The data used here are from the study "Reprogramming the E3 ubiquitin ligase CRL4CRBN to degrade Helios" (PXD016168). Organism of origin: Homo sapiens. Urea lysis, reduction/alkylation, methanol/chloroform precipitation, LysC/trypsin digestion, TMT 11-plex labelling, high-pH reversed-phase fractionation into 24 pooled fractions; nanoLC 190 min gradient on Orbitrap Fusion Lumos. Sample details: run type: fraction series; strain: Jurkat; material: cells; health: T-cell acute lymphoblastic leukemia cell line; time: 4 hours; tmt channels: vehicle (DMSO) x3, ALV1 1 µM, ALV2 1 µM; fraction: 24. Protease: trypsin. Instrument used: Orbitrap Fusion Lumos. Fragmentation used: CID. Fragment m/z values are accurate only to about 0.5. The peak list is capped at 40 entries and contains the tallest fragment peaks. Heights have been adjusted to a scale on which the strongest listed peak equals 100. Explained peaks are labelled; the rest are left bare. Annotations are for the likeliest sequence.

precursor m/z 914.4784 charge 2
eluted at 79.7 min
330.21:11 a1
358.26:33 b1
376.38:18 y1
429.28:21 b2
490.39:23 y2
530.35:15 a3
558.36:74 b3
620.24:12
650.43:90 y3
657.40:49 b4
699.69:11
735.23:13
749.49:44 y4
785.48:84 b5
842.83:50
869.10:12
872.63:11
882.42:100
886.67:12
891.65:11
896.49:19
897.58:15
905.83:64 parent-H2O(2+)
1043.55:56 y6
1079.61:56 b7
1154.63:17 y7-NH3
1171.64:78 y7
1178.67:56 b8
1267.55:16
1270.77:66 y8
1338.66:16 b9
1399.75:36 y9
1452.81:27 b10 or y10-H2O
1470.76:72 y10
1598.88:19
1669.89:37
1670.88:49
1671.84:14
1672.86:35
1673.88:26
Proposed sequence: [TMT6plex]-QAEVQMYVC[Carbamidomethyl]NK[TMT6plex]
Estimated confidence: 0.99
Mods: a TMT 6/10/11-plex tag on the N-terminus, carbamidomethylation on C9 and a TMT 6/10/11-plex tag on K11
Theoretical neutral mass: 1826.9425 Da
Explained intensity: 69%
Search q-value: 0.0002
From protein: Procollagen galactosyltransferase 1 (COLGALT1, Q8NBJ5)
Location: 275-285
Protein's organism: Homo sapiens
Neutral mass: 1826.942 Da
Residues the ladder does not order: M6-Y7